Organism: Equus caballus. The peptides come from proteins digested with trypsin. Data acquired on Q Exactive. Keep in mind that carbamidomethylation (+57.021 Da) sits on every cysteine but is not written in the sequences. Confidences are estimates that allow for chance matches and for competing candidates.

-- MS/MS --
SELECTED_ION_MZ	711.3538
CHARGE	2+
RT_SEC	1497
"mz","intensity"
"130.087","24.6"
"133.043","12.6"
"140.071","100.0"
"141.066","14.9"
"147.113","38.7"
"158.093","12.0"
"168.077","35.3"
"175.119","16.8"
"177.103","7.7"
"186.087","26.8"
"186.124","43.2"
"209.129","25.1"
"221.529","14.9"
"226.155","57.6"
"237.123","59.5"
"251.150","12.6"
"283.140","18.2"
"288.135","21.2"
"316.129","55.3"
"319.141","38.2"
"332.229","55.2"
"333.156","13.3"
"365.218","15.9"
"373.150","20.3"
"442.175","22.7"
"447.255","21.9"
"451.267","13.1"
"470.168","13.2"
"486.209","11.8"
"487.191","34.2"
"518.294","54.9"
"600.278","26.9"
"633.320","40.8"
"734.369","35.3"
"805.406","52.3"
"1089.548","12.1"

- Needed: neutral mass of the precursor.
  In daltons, 1420.693, from (m/z − 1.00728) × 2.

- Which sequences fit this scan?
  QGFGNIATN[+0.9840]ADGKK
Est. probability: 99%
Close rivals: none

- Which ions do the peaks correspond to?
  316.129	b3-NH3
332.229	y3
518.294	y5
805.406	y8
186.124	GK internal
633.320	y6
147.113	y1
319.141	FGN internal
168.077	b2-H2O
734.369	y7
487.191	b5-NH3
600.278	b6-NH3
186.087	b2
130.087	y1-NH3
447.255	y4
373.150	b4-NH3
333.156	b3
1089.548	y11
158.093	a2
486.209	b5-H2O

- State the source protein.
  Fibrinogen beta chain (FGB, F6PH38), residues 305 to 318.

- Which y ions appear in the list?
  y1, y3, y4, y5, y6, y7, y8 and y11.